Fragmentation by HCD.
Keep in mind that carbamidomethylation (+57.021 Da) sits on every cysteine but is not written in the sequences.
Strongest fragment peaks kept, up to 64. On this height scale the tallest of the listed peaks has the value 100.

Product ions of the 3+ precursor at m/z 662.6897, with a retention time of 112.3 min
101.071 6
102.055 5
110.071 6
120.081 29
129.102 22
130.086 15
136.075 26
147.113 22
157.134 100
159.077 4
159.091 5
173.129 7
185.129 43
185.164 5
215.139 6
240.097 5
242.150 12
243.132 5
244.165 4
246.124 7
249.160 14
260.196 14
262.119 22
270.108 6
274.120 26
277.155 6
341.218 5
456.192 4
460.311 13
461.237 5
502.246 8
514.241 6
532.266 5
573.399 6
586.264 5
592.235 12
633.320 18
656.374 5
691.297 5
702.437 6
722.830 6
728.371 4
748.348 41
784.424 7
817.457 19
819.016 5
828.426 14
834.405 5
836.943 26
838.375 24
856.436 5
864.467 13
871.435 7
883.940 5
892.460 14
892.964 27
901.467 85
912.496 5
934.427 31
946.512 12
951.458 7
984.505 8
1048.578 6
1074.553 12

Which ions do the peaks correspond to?
- y1, 147.113
- y2, 260.196
- y4, 460.311
- y5, 573.399
- y6, 702.437
- y7, 817.457
- y8, 946.512
- y9, 1074.553
- y14++, 836.943
- y15++, 901.467
- b2, 185.129
- b6, 656.374
- b7, 784.424
- b8, 912.496
- y1-H2O, 129.102
- y1-NH3, 130.086
- y14-NH3++, 828.426
- y15-H2O++, 892.460
- y15-NH3++, 892.964
- a2, 157.134
- int(IT), 215.139
- int(LE), 243.132
- Q immonium, 101.071
- E immonium, 102.055

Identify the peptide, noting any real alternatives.
ALESRVQQQEDEITVLK
Est. probability: 0.99

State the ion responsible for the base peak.
Peak at m/z 157.134, assigned a2: the first 2 residues (AL), charge 1+, minus CO.

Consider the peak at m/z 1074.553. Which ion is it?
Ion: y9. m/z: 1074.553. Corresponds to the last 9 residues (QEDEITVLK), charge 1+.

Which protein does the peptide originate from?
Echinoderm microtubule-associated protein-like 4 (EML4, Q9HC35), residues 26 to 42.